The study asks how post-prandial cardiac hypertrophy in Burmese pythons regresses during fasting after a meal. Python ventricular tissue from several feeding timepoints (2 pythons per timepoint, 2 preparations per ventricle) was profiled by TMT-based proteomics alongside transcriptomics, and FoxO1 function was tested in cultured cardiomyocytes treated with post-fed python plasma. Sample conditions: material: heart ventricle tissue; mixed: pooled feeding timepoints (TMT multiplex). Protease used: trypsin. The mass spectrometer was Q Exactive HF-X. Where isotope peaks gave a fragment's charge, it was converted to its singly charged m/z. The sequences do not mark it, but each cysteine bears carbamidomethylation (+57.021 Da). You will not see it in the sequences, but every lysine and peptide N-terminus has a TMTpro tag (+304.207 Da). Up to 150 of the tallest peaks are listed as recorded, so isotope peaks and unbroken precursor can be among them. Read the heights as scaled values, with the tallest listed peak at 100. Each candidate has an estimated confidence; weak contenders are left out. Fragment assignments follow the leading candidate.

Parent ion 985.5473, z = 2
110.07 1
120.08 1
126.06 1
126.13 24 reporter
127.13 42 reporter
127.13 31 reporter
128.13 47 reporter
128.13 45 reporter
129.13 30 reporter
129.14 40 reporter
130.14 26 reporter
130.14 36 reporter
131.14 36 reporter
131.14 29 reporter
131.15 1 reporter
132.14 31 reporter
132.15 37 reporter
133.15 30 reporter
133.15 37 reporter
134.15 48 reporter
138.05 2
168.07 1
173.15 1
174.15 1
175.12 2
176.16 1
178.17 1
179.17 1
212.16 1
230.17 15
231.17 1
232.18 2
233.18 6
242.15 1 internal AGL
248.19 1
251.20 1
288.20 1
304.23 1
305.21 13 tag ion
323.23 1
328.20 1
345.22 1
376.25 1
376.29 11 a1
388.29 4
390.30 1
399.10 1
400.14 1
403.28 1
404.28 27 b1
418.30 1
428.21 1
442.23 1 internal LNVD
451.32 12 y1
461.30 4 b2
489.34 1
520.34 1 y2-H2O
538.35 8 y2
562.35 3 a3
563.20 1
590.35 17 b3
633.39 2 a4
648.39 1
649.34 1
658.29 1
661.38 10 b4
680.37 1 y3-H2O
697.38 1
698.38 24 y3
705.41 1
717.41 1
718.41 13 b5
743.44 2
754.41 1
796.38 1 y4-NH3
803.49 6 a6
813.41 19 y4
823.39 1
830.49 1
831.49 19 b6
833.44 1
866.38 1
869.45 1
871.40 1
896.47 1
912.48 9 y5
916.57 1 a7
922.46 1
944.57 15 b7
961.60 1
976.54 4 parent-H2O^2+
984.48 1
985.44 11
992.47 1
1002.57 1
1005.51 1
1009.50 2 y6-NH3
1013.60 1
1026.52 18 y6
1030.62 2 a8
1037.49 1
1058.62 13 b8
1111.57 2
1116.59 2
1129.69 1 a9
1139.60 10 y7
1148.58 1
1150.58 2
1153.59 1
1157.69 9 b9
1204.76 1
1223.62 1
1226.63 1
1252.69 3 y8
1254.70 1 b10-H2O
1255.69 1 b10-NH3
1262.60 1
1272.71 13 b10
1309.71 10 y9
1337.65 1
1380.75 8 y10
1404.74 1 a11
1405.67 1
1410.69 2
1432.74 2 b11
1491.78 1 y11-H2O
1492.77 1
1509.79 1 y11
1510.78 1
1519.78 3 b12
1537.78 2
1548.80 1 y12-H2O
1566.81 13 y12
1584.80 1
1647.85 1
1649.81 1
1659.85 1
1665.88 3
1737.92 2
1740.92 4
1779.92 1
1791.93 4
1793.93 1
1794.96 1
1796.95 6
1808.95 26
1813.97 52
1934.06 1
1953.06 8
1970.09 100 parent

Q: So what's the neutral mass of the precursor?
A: Mass (neutral) 1969.080 Da, computed as (m/z − 1.00728) × 2.

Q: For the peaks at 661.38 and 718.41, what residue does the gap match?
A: Peak-to-peak difference 57.03; matches glycine (G), residue mass 57.02.

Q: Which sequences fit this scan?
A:
1) VGEAGLLNVDCSK: near certain

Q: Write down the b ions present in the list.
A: b1, b2, b3, b4, b5, b6, b7, b8, b9, b10, b11 and b12.

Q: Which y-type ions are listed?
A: y1, y2, y3, y4, y5, y6, y7, y8, y9, y10, y11 and y12.

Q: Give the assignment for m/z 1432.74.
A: It is b11 at m/z 1432.74: the first 11 residues (VGEAGLLNVDC), charge 1+.

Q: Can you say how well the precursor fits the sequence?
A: Theoretical m/z = 985.5473, thus error = 0.0 ppm.